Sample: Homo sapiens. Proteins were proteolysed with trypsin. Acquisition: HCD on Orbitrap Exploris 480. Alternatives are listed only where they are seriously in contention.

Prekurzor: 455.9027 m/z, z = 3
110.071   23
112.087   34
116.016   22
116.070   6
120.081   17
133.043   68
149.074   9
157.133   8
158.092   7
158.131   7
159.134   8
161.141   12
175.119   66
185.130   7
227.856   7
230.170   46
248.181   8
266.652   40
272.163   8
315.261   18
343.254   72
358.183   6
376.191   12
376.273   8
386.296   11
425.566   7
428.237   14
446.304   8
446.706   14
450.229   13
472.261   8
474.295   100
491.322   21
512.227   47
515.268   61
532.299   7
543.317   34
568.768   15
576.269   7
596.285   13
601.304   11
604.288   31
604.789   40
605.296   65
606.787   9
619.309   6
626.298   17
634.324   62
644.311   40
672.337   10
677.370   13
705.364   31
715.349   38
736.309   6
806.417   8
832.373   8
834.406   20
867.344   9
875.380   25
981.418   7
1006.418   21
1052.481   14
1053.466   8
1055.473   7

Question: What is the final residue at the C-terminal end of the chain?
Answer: Arginine, i.e. R.

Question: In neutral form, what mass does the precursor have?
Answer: 1364.686 Da, i.e. (m/z − 1.00728) × 3.

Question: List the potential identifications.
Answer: {"[TMT6plex]-LMC[Carbamidomethyl]AESNRR": "99%"}

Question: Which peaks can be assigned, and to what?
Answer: imm R-NH3 112.087, imm C(cam) 133.043, y(1)-NH3+ 158.092, y(1)+ 175.119, whole tag 230.170, y(4)++ 266.652, a(1)+ 315.261, b(1)+ 343.254, y(6)-NH3++ 358.183, y(3)-NH3+ 428.237, a(2)+ 446.304, y(7)++ 446.706, parent-NH3+++ 450.229, b(2)+ 474.295, y(8)++ 512.227, y(4)-NH3+ 515.268, y(4)+ 532.299, b(3)+ 634.324, y(5)-NH3+ 644.311, a(4)+ 677.370, b(4)+ 705.364, y(6)-NH3+ 715.349, b(5)+ 834.406, y(7)-NH3+ 875.380, y(8)-NH3+ 1006.418